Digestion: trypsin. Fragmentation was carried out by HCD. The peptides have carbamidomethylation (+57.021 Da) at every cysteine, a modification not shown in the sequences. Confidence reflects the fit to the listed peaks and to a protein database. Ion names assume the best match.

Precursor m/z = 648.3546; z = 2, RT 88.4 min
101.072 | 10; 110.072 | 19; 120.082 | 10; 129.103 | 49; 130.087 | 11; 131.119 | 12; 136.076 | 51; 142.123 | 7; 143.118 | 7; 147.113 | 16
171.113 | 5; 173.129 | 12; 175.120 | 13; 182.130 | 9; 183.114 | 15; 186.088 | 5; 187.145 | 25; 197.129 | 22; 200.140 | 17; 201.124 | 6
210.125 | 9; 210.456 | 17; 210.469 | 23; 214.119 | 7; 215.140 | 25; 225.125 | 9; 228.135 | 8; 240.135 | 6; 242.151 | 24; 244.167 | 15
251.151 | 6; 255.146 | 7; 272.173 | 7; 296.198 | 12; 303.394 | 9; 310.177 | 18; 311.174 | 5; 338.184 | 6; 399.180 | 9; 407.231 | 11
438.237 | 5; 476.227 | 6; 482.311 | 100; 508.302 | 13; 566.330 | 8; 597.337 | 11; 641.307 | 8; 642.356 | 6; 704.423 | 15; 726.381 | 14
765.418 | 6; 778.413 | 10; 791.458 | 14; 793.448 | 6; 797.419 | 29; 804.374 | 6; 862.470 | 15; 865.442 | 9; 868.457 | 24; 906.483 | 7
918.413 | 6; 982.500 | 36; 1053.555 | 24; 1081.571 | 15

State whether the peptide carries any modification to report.
Nope.

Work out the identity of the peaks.
y1 at 175.12, a2 at 187.15, b2-H2O at 197.13, b2 at 215.14, y2-NH3 at 255.15, y2 at 272.17, b3-H2O at 296.20, y4 at 482.31, y5 at 597.34, y6 at 726.38, y7 at 797.42, y8 at 868.46, y9 at 982.50, y10 at 1081.57

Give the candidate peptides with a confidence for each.
LTVNAAEDPLPR (99%)

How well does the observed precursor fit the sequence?
Expected m/z 648.3513; deviation +5.0 ppm.

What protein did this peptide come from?
Sulfhydryl oxidase (Alr, C0PVB3), residues 142 to 153.